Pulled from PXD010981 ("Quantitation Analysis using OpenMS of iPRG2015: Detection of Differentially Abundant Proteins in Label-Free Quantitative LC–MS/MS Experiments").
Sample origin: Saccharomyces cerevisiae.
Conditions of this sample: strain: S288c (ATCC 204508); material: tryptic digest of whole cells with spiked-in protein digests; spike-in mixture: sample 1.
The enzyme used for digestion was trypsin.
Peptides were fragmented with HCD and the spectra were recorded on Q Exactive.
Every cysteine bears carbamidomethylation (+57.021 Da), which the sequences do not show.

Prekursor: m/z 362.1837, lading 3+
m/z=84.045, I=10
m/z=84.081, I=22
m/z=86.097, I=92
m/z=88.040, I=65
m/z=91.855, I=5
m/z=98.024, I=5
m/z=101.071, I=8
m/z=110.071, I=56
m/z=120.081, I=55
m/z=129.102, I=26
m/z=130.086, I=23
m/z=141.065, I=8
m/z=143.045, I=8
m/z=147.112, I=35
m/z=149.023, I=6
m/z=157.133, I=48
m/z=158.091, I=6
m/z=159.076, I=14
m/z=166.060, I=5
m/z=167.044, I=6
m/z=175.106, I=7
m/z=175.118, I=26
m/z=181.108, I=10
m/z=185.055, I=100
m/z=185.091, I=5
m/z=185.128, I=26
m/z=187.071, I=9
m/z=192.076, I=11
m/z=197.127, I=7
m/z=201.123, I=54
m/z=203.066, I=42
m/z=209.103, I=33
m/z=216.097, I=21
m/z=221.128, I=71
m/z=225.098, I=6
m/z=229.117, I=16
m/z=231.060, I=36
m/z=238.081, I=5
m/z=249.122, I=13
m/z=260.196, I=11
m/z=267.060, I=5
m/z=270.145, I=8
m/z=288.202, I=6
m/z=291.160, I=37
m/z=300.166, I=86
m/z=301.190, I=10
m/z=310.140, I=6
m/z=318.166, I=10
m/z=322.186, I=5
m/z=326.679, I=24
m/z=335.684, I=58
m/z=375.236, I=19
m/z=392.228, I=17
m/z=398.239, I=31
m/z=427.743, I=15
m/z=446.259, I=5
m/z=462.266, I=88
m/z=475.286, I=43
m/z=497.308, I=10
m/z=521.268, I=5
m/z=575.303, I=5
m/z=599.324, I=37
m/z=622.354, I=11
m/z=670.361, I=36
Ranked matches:
1. DDALAHSSIR [0.99]
Mods: none | Chemical formula: C44H73N15O17 | Monoisotopic mass: 1083.5309 Da | Precursor error: -1.5 ppm | Intensity explained: 60% | From protein: Cysteine desulfurase, mitochondrial (NFS1, P25374) | Stretches of unproven order: none
Annotated peaks: [(175.118, "y1 +R"), (288.202, "y2 +I"), (375.236, "y3 +S"), (462.266, "y4 +S"), (599.324, "y5 +H"), (300.166, "y5++"), (670.361, "y6 +A"), (335.684, "y6++"), (392.228, "y7++ +L"), (427.743, "y8++ +A"), (231.060, "b2 +DD"), (158.091, "y1-NH3"), (291.160, "y5-H2O++"), (326.679, "y6-H2O++"), (88.040, "a1"), (203.066, "a2"), (157.133, "internal AL-CO"), (159.076, "internal DA-CO"), (181.108, "internal AH-CO"), (185.128, "internal AL"), (187.071, "internal DA"), (201.123, "internal SI"), (209.103, "internal AH"), (225.098, "internal HS"), (322.186, "internal LAH"), (86.097, "immonium L/I"), (110.071, "immonium H")]